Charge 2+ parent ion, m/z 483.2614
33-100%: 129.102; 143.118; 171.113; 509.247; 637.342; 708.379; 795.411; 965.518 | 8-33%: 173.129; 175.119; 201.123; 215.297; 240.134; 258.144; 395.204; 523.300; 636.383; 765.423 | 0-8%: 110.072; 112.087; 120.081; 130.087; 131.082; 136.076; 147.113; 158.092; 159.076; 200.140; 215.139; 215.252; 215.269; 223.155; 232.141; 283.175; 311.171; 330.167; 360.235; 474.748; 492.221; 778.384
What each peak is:
112.087: immonium R-NH3
131.082: int(SA-CO)
136.076: immonium Y
143.118: a2
158.092: y1-NH3
159.076: int(SA)
171.113: b2
173.129: int(LS-CO)
175.119: y1
200.140: int(AK)
201.123: int(LS)
232.141: y2
240.134: b3-H2O
258.144: b3
311.171: b4-H2O
395.204: y3
474.748: parent-NH3(2+)
492.221: y4-NH3
509.247: y4
637.342: y5
708.379: y6
778.384: y7-NH3
795.411: y7
965.518: parent
Peptide: GLSAKNYGR
Certainty: 99%
Runners-up: nothing close
Error: -0.8 ppm
Explained intensity: 80%
Bonds covered: 7 of 8
Precursor neutral mass: 964.508 Da
Specificity: one end was not made by the enzyme

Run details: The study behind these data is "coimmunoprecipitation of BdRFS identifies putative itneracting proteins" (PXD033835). Sample source (organism): Brachypodium distachyon. The sample: material: leaf; health: healthy; extract: co-immunoprecipitation eluate, in-gel trypsin digest. Enzymatic digestion was performed using trypsin. Measurements were performed with Q Exactive HF as the instrument. Fragment peaks have been charge-reduced to 1+ wherever their charge could be determined.